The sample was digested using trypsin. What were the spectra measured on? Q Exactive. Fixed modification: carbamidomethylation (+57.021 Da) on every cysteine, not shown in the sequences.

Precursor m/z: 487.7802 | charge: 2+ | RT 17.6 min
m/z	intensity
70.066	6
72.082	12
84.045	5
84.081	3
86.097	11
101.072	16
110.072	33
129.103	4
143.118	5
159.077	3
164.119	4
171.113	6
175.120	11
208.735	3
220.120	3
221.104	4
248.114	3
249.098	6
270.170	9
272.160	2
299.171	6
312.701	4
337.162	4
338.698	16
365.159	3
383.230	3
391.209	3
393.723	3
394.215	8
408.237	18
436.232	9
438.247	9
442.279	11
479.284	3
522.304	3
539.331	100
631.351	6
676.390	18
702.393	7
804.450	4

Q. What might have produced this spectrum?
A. VAQHPPVAR, almost certain

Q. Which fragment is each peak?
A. {"immonium P": 70.07, "immonium V": 72.08, "immonium Q-NH3": 84.05, "immonium Q": 101.07, "immonium H": 110.07, "a2": 143.12, "b2": 171.11, "y1": 175.12, "y5^2+": 270.17, "b3": 299.17, "int AQH": 337.16, "y6^2+": 338.70, "y7-NH3^2+": 394.22, "a4": 408.24, "b4": 436.23, "y8^2+": 438.25, "y4": 442.28, "y5-NH3": 522.30, "y5": 539.33, "y6": 676.39, "y7": 804.45}

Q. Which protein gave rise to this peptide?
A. Glutathione S-transferase (DM43_1276, A0AA88YZ72, Burkholderia cepacia), residues 209 to 217; number of other genes with the same peptide: 12.

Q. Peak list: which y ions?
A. y1, y4, y5, y6, y7 and y8.